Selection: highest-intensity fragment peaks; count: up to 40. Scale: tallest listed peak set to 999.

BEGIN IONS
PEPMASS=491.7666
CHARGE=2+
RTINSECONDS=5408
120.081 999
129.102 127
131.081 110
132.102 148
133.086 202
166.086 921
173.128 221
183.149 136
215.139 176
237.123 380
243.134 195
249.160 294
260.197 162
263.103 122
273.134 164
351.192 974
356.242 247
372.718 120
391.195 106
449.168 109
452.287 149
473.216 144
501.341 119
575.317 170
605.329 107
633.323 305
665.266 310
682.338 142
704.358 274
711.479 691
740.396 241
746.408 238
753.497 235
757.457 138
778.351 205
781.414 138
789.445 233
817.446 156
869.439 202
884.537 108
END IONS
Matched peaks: 166.09 -> y1; 237.12 -> y2; 740.40 -> y6; 869.44 -> y7; 243.13 -> b2; 633.32 -> b5; 746.41 -> b6; 817.45 -> b7; 215.14 -> a2; 605.33 -> a5; 789.45 -> a7; 391.20 -> int(KDF); 120.08 -> imm(F)
ID: IEKDFIAF (0.99)
Elemental formula: C48H71N9O13
Calculated mass: 981.5171 Da
Share of listed intensity explained: 42%
Bond coverage: 5 of 7
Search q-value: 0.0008
Protein match: Caspase-1 (CASP1, P29466)
Organism: Homo sapiens

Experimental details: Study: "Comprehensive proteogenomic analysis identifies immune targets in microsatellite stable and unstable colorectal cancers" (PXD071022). Source organism: Homo sapiens. Experimental condition: material: primary tumor tissue (rectum); clinical group: rectum adenocarcinoma; extract: HLA class I peptides (W6/32 immunoprecipitation). Sample preparation did not include digestion with a protease. Mass spectrometer: Orbitrap Ascend.